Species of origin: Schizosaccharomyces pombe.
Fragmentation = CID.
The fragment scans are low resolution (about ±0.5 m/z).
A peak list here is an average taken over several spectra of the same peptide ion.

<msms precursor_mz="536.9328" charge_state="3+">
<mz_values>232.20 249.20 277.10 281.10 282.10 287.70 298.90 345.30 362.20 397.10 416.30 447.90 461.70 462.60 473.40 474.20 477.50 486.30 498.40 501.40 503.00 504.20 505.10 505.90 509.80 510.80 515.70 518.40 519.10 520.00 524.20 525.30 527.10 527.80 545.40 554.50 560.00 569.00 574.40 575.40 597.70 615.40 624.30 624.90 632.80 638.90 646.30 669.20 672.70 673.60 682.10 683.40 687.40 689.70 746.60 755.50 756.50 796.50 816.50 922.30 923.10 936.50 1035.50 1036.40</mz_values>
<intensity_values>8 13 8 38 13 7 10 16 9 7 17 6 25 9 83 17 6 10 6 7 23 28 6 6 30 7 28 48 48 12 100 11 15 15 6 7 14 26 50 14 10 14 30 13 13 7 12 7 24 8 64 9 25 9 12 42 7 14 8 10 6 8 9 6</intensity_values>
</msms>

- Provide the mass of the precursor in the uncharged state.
  The value is 1607.777 Da, the product of (m/z − 1.00728) and 3.

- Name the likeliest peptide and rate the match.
  1. VM(+15.99)DFHFELTGALGR - secure, 99%

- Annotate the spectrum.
  232.20 -> y2; 345.30 -> y3; 416.30 -> y4; 473.40 -> y5; 574.40 -> y6; 287.70 -> y6++; 687.40 -> y7; 816.50 -> y8; 682.10 -> y12++; 755.50 -> y13++; 504.20 -> y13+++; 362.20 -> b3; 646.30 -> b5; 922.30 -> b7; 461.70 -> b7++; 1035.50 -> b8; 518.40 -> b8++; 569.00 -> b9++; 632.80 -> b11++; 689.70 -> b12++; 615.40 -> y11-H2O++; 746.60 -> y13-H2O++; 560.00 -> b9-H2O++; 474.20 -> y5 isotope; 575.40 -> y6 isotope; 1036.40 -> b8 isotope

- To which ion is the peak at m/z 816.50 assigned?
  m/z 816.50 = y8; the last 8 residues (ELTGALGR), charge 1+.

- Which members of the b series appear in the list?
  b3, b5, b7, b8, b9, b11 and b12.